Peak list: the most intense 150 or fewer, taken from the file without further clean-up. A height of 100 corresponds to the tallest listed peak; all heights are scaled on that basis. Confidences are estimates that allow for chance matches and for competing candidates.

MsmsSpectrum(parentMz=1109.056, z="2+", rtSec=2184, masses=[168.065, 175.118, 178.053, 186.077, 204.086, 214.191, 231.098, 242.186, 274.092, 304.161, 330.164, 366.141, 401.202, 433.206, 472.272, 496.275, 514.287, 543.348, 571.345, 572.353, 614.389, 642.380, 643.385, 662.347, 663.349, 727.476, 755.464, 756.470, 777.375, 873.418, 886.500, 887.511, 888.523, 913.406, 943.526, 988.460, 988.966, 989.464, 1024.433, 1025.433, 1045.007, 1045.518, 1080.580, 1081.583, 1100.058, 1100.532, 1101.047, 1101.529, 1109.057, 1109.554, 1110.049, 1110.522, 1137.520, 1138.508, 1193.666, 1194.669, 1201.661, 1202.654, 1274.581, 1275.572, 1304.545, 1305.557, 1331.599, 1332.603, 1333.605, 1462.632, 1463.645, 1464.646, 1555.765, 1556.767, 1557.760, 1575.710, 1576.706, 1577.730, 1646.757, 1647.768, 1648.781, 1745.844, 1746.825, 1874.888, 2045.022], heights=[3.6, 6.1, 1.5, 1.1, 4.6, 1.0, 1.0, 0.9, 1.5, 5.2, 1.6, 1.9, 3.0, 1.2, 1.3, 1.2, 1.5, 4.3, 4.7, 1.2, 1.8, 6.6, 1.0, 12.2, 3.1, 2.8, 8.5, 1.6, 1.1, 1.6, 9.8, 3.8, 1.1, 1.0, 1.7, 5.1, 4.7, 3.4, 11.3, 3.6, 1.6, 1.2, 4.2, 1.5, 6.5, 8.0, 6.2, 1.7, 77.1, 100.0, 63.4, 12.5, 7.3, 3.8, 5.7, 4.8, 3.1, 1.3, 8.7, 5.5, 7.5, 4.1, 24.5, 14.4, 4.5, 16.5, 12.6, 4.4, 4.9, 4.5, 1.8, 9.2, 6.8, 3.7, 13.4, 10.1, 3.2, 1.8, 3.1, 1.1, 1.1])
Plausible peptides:
1) KITEVALMGHLSC[Carbamidomethyl]DTKEER (very strong)
Modified residues: carbamidomethylation on C13; Chemical formula: C92H157N27O32S2; Theoretical neutral mass: 2216.0929 Da; Explained intensity: 88%; Cleavages seen: 16 of 18; Source protein: Apolipoprotein B-100 (APOB, P04114); Position in protein: 1100-1118; Protein's organism: Homo sapiens; Stretches of unproven order: S12-C13, T15-K16
Assigned peaks: 175.118 -> y1; 304.161 -> y2; 433.206 -> y3; 662.347 -> y5; 777.375 -> y6; 1024.433 -> y8; 1137.520 -> y9; 1274.581 -> y10; 1331.599 -> y11; 1462.632 -> y12; 1575.710 -> y13; 1646.757 -> y14; 1745.844 -> y15; 873.418 -> y15++; 1874.888 -> y16; 988.460 -> y17++; 1045.007 -> y18++; 242.186 -> b2; 472.272 -> b4; 571.345 -> b5; 642.380 -> b6; 755.464 -> b7; 886.500 -> b8; 943.526 -> b9; 1080.580 -> b10; 1193.666 -> b11; 1555.765 -> b14; 214.191 -> a2; 543.348 -> a5; 614.389 -> a6; 1100.058 -> parent-H2O++; 1100.532 -> parent-NH3++; 1109.057 -> parent++; 231.098 -> TE internal; 330.164 -> TEV internal; 401.202 -> TEVA internal; 572.353 -> b5 isotope; 643.385 -> b6 isotope; 663.349 -> y5 isotope; 756.470 -> b7 isotope; 887.511 -> b8 isotope; 988.966 -> y17++ isotope; 989.464 -> y17++ 2nd isotope; 1025.433 -> y8 isotope; 1045.518 -> y18++ isotope; 1081.583 -> b10 isotope; 1109.554 -> parent++ isotope; 1110.049 -> parent++ 2nd isotope; 1194.669 -> b11 isotope; 1332.603 -> y11 isotope; 1333.605 -> y11 2nd isotope; 1463.645 -> y12 isotope; 1464.646 -> y12 2nd isotope; 1556.767 -> b14 isotope; 1557.760 -> b14 2nd isotope; 1576.706 -> y13 isotope; 1647.768 -> y14 isotope; 1648.781 -> y14 2nd isotope

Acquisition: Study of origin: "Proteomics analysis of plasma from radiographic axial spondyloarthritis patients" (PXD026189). Organism: Homo sapiens. The sample: material: depleted plasma; time: baseline; treatment: none (pre-treatment); clinical group: axial spondyloarthritis, responder. Digestion of the proteins employed trypsin. The instrument used was Q Exactive HF.